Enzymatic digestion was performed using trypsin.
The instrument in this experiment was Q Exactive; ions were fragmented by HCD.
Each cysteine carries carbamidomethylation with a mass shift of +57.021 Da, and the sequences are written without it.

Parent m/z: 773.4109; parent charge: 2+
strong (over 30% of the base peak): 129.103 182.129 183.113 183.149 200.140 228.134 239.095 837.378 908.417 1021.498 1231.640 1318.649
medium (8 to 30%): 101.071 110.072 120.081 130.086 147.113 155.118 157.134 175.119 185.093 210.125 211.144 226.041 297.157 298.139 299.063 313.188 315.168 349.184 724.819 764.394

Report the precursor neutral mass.
The expression (m/z − 1.00728) × 2 evaluates to 1544.807 Da.

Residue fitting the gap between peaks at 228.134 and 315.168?
The gap is 87.034, which matches serine (S), residue mass 87.032.

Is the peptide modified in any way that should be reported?
None.

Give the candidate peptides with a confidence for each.
QVSPLLASQSWSSR (prob. 90%)

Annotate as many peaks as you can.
{"1231.64": "y11", "908.42": "y8", "200.14": "a2", "1318.65": "y12", "1021.50": "y9", "837.38": "y7", "228.13": "b2", "183.15": "internal PL-CO", "297.16": "b3-H2O", "101.07": "a1", "211.14": "internal PL", "764.39": "prec-H2O^2", "349.18": "y3", "185.09": "internal SP", "315.17": "b3", "175.12": "y1", "210.13": "b2-H2O", "298.14": "b3-NH3"}

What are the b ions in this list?
b2 and b3.